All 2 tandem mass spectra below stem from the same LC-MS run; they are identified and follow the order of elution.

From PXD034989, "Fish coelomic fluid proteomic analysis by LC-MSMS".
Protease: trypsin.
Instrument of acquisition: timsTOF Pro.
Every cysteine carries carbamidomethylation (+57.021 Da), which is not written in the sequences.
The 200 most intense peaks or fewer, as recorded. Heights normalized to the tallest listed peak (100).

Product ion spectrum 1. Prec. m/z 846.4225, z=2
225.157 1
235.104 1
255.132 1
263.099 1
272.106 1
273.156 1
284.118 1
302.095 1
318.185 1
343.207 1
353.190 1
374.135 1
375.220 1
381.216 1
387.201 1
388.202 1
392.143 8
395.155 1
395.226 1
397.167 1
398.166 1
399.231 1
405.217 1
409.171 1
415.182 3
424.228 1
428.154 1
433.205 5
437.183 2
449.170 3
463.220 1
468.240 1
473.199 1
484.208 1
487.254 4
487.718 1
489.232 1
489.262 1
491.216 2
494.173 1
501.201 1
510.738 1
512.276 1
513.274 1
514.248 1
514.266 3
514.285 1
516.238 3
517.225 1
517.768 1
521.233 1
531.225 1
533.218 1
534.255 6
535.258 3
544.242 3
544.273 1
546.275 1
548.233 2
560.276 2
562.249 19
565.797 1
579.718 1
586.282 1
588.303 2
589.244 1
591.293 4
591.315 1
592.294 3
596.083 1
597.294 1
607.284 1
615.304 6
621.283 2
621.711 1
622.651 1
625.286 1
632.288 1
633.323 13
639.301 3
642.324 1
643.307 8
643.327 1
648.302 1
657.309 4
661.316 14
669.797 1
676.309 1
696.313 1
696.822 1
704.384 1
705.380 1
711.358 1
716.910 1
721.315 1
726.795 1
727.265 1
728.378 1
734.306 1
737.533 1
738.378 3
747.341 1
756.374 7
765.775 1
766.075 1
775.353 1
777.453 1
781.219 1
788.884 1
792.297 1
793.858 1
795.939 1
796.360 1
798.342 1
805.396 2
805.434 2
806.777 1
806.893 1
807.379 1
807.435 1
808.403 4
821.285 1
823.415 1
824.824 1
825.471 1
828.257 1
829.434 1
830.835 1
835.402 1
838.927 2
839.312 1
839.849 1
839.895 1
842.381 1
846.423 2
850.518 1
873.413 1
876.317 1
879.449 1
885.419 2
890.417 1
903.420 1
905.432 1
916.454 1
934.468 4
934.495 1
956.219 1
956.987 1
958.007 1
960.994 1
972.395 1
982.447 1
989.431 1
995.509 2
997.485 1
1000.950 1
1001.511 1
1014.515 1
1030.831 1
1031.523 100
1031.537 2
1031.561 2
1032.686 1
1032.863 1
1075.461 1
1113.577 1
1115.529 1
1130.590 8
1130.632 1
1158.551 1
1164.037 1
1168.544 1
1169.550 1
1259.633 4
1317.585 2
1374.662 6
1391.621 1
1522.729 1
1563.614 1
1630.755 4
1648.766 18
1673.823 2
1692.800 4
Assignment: GLFDEVPETLSEVEK
ID confidence: very strong, 99%
Calculated monoisotopic mass: 1690.8301 Da
Precursor error: +0.2 ppm
Intensity explained: 53%
Precursor neutral mass: 1690.830 Da
Stretches of unproven order: G1-F3, S11-E12, V13-K15
Ions assigned: {"263.099": "internal FD", "318.185": "b3", "374.135": "internal FDE-H2O", "375.220": "y3", "392.143": "internal FDE", "433.205": "b4", "491.216": "internal FDEV", "534.255": "a5", "535.258": "a5 13C", "544.242": "b5-H2O", "562.249": "b5", "565.797": "y10++", "591.293": "y5", "592.294": "y5 13C", "633.323": "a6", "643.307": "b6-H2O", "657.309": "internal PETLSE", "661.316": "b6", "704.384": "y6", "805.434": "y7", "846.423": "parent++", "916.454": "y8-H2O", "934.468": "y8", "1031.523": "y9", "1113.577": "y10-NH3", "1130.590": "y10", "1259.633": "y11", "1374.662": "y12"}

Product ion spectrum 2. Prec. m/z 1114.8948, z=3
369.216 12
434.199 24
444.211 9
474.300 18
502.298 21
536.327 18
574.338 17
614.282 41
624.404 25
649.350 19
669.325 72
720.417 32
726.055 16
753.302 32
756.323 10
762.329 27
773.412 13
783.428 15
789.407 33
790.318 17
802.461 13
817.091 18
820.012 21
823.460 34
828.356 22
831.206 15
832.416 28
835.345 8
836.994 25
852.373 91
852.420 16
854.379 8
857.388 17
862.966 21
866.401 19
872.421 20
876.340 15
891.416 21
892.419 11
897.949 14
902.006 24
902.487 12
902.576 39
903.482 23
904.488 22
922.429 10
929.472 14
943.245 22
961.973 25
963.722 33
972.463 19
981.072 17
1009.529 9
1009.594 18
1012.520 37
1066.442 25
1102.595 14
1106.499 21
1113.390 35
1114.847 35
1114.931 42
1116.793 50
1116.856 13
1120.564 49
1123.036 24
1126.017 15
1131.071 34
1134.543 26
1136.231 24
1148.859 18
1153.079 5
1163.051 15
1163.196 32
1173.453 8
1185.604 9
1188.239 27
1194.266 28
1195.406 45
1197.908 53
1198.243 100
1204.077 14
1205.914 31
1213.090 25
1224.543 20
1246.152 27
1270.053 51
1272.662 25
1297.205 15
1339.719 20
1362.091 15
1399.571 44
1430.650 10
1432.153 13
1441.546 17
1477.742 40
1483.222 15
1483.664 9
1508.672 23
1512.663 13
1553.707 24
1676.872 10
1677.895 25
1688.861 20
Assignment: NPEDPAEVPAGFLTDINPYSLTVIESALVDR
ID confidence: strong, 90%
Calculated monoisotopic mass: 3341.6667 Da
Precursor error: -1.2 ppm
Intensity explained: 12%
Precursor neutral mass: 3341.663 Da
Stretches of unproven order: N1-E7, P9-F12, L13-D15, N17-L21, T22-V23, E25-A27, L28-R31
Ions assigned: {"502.298": "y4", "753.302": "b7", "773.412": "y14-NH3++", "789.407": "y7", "835.345": "b8-NH3", "852.373": "b8", "902.487": "y8", "1102.595": "y10", "1224.543": "b12", "1246.152": "y23++", "1553.707": "b15", "1676.872": "y15"}